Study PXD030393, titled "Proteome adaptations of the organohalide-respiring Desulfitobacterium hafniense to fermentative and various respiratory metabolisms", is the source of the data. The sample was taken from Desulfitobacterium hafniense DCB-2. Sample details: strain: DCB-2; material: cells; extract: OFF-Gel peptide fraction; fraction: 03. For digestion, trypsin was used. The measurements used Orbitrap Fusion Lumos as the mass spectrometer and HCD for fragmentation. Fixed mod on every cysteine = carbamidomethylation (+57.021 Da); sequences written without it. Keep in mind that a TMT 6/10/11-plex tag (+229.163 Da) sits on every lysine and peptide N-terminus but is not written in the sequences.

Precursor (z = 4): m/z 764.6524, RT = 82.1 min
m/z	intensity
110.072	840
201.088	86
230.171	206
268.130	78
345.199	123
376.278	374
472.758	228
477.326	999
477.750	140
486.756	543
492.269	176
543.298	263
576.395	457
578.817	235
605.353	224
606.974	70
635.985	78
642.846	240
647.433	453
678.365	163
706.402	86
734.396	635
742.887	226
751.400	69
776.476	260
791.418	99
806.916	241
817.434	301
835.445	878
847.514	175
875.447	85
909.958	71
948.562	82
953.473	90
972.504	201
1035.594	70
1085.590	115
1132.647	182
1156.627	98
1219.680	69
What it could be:
  DFLETHLAQAEQHSSPSTAEAVTK [99%]
Mods: only the fixed ones | Elemental formula: C127[13C]8H213N33[15N]2O45 | Error: +4.6 ppm | Backbone bonds with an ion: 23 of 23 | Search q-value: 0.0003 | Protein's organism: Desulfitobacterium hafniense | Precursor neutral mass: 3054.580 Da
Fragment annotation:
ion	m/z
y2	477.326
b5	835.445
immonium H	110.072
b4	734.396
b6^2	486.756
y3	576.395
y4	647.433
y1	376.278
b5-H2O	817.434
b7^2	543.298
y5	776.476
b12^2	806.916
b9^2	642.846
b8^2	578.817
b11^2	742.887
b3	605.353
whole tag	230.171
b6	972.504
y9	1132.647
b2	492.269
y6	847.514
b10^2	678.365
b6-H2O^2	477.750
b1	345.199
b7	1085.590
b8	1156.627
b15-H2O^2	953.473
a4	706.402
AE internal	201.088
b13^2	875.447
y7	948.562
b14-H2O^2	909.958
y8	1035.594
y10	1219.680